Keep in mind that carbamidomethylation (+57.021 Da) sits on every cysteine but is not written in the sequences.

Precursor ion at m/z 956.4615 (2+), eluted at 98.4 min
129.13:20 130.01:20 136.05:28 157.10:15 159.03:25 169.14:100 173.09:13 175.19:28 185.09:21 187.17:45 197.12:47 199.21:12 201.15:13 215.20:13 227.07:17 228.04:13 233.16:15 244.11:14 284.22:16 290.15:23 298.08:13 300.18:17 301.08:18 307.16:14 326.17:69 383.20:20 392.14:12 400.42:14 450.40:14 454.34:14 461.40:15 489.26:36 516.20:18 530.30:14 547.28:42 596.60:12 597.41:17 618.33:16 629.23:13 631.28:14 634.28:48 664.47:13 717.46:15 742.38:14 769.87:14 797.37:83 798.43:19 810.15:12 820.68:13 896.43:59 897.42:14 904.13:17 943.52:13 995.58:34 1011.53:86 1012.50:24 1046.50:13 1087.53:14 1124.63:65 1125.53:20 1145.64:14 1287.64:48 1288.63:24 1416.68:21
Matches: {"EGLPVEYLDVYSPSMGR": 0.99}
Formula: C85H130N20O28S
Monoisotopic mass: 1910.9084 Da
Error: +0.0 ppm
Bonds covered: 11 of 16
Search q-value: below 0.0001
Taxon: Mycolicibacterium smegmatis
Measured neutral mass: 1910.908 Da
Order not shown by the fragments: E1-G2, P4-V5, P13-G16
Peak labels: 136.05: imm(Y), 157.10: y1-H2O, 159.03: a2, 169.14: b2-H2O, 175.19: y1, 187.17: b2, 215.20: y2-NH3, 300.18: b3, 530.30: y5-NH3, 547.28: y5, 597.41: a6, 634.28: y6, 797.37: y7, 798.43: y7 isotope, 896.43: y8, 897.42: y8 isotope, 1011.53: y9, 1012.50: y9 isotope, 1124.63: y10, 1125.53: y10 isotope, 1287.64: y11, 1288.63: y11 isotope, 1416.68: y12

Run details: The sample was prepared from Mycolicibacterium smegmatis. The sample: material: whole cells; medium: Middlebrook 7H9; time: mid-exponential phase (OD600 0.8); genotype: wild type. The digestion used trypsin. Instrument: Orbitrap Fusion. Fragment m/z values are accurate only to about 0.5.